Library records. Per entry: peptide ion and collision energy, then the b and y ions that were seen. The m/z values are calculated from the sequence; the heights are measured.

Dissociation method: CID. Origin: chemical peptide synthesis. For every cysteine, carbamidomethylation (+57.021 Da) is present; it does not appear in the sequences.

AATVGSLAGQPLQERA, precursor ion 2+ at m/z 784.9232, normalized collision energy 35
1325.717  1 y(13)
1323.690  3 b(14)
1226.649  10 y(12)
1194.648  7 b(13)
1169.627  5 y(11)
1082.595  5 y(10)
1066.589  7 b(12)
969.511  32 y(9)
953.505  1 b(11)
898.474  58 y(8)
856.452  40 b(10)
841.453  12 y(7)
749.405  1 y(15) 2+
740.399  11 b(15) 2+
728.394  4 b(9)
713.394  100 y(6)
671.372  11 b(8)
663.362  6 y(13) 2+
616.341  1 y(5)
613.828  1 y(12) 2+
600.335  5 b(7)
585.317  1 y(11) 2+
541.801  1 y(10) 2+
503.257  11 y(4)
487.251  1 b(6)
485.259  1 y(9) 2+
400.219  1 b(5)
375.199  6 y(3)
343.198  1 b(4)
246.156  1 y(2)
244.129  1 b(3)

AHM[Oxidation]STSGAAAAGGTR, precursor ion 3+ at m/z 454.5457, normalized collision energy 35
901.383  1 b(10)
830.346  5 b(9)
818.411  1 y(10)
759.309  3 b(8)
731.379  1 y(9)
688.272  1 b(7)
674.358  1 y(8)
603.321  5 y(7)
594.259  3 b(14) 2+
577.267  1 y(13) 2+
544.218  7 b(5)
543.735  7 b(13) 2+
532.284  20 y(6)
515.225  30 b(12) 2+
486.714  99 b(11) 2+
461.247  30 y(5)
460.233  1 y(11) 2+
451.195  1 b(10) 2+
443.171  24 b(4)
415.677  34 b(9) 2+
409.709  2 y(10) 2+
390.210  100 y(4)
380.158  7 b(8) 2+
366.193  2 y(9) 2+
356.139  1 b(3)
344.640  1 b(7) 2+
337.683  1 y(8) 2+
333.188  20 y(3)
316.129  1 b(6) 2+
302.164  5 y(7) 2+
276.167  3 y(2)
272.613  1 b(5) 2+
266.646  5 y(6) 2+
231.127  2 y(5) 2+
222.089  1 b(4) 2+
209.103  1 b(2)
175.119  1 y(1)
167.098  1 y(3) 2+
138.587  1 y(2) 2+

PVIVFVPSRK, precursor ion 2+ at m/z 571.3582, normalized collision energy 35
1044.656  1 y(9)
995.604  38 b(9)
945.588  41 y(8)
839.503  2 b(8)
832.504  73 y(7)
752.471  3 b(7)
733.436  100 y(6)
655.418  45 b(6)
586.367  47 y(5)
556.349  74 b(5)
522.832  16 y(9) 2+
487.299  83 y(4)
473.298  53 y(8) 2+
416.756  7 y(7) 2+
409.281  29 b(4)
390.246  3 y(3)
367.221  4 y(6) 2+
310.213  43 b(3)
303.214  3 y(2)
197.128  33 b(2)

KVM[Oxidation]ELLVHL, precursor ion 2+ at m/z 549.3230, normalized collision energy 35
969.544  10 y(8)
966.544  1 b(8)
870.475  11 y(7)
829.485  72 b(7)
730.417  12 b(6)
723.440  5 y(6)
617.333  4 b(5)
594.397  4 y(5)
504.249  3 b(4)
485.276  6 y(8) 2+
483.776  100 b(8) 2+
481.313  6 y(4)
435.741  1 y(7) 2+
415.246  1 b(7) 2+
375.206  1 b(3)
368.229  8 y(3)
362.224  1 y(6) 2+
309.170  1 b(5) 2+
269.161  31 y(2)
241.160  1 y(4) 2+
228.171  1 b(2)

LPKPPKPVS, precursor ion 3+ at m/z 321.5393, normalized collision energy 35
661.440  1 b(6)
624.372  8 y(6)
533.345  1 b(5)
527.319  1 y(5)
436.292  1 b(4)
430.266  7 y(4)
429.284  13 b(8) 2+
425.263  100 y(8) 2+
379.750  1 b(7) 2+
376.737  4 y(7) 2+
339.239  1 b(3)
331.223  1 b(6) 2+
312.689  3 y(6) 2+
302.171  1 y(3)
267.176  1 b(5) 2+
264.163  1 y(5) 2+
218.650  1 b(4) 2+
211.144  1 b(2)
205.118  1 y(2)
170.123  1 b(3) 2+
106.050  3 y(1)

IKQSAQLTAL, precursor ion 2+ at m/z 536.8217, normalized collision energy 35
959.552  13 y(9)
941.541  22 b(9)
870.504  50 b(8)
831.457  81 y(8)
769.457  45 b(7)
703.398  8 y(7)
656.373  33 b(6)
616.366  17 y(6)
545.329  10 y(5)
528.314  77 b(5)
480.280  42 y(9) 2+
471.274  100 b(9) 2+
457.277  47 b(4)
435.756  7 b(8) 2+
417.271  21 y(4)
385.232  28 b(7) 2+
370.245  17 b(3)
328.690  16 b(6) 2+
304.187  14 y(3)
242.186  31 b(2)
203.139  23 y(2)

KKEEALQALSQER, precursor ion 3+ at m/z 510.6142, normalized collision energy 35
1098.615  1 b(10)
1015.553  1 y(9)
1011.583  1 b(9)
944.516  1 y(8)
898.499  7 b(8)
831.432  10 y(7)
827.462  9 b(7)
703.373  69 y(6)
701.370  8 y(12) 2+
699.404  22 b(6)
678.362  7 b(12) 2+
637.323  1 y(11) 2+
632.336  59 y(5)
613.841  5 b(11) 2+
586.320  7 b(5)
572.801  1 y(10) 2+
549.811  15 b(10) 2+
519.252  100 y(4)
515.282  2 b(4)
508.280  1 y(9) 2+
506.295  1 b(9) 2+
472.762  2 y(8) 2+
449.753  25 b(8) 2+
432.220  26 y(3)
416.220  9 y(7) 2+
414.235  31 b(7) 2+
386.240  4 b(3)
352.190  3 y(6) 2+
350.205  9 b(6) 2+
316.672  6 y(5) 2+
304.162  9 y(2)
293.663  1 b(5) 2+
260.130  3 y(4) 2+
258.145  1 b(4) 2+
257.197  1 b(2)
216.614  1 y(3) 2+
175.119  3 y(1)

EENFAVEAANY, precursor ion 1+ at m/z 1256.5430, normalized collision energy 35
1127.500  1 y(10)
1075.469  61 b(10)
998.458  4 y(9)
961.426  100 b(9)
890.389  39 b(8)
884.415  4 y(8)
819.352  22 b(7)
737.346  5 y(7)
690.309  21 b(6)
666.309  10 y(6)
591.241  7 b(5)
567.241  8 y(5)
520.204  2 b(4)
438.198  1 y(4)
373.135  3 b(3)
367.161  1 y(3)

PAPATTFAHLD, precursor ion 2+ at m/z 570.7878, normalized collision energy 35
1043.516  1 y(10)
1007.531  1 b(10)
972.479  41 y(9)
894.447  2 b(9)
875.426  2 y(8)
804.389  7 y(7)
757.388  1 b(8)
703.341  4 y(6)
686.351  1 b(7)
602.293  3 y(5)
539.282  2 b(6)
522.261  6 y(10) 2+
504.269  11 b(10) 2+
486.743  100 y(9) 2+
455.225  3 y(4)
447.727  6 b(9) 2+
438.235  2 b(5)
438.217  2 y(8) 2+
402.698  1 y(7) 2+
384.188  2 y(3)
352.174  1 y(6) 2+
337.187  2 b(4)
266.150  1 b(3)
247.129  1 y(2)
169.097  5 b(2)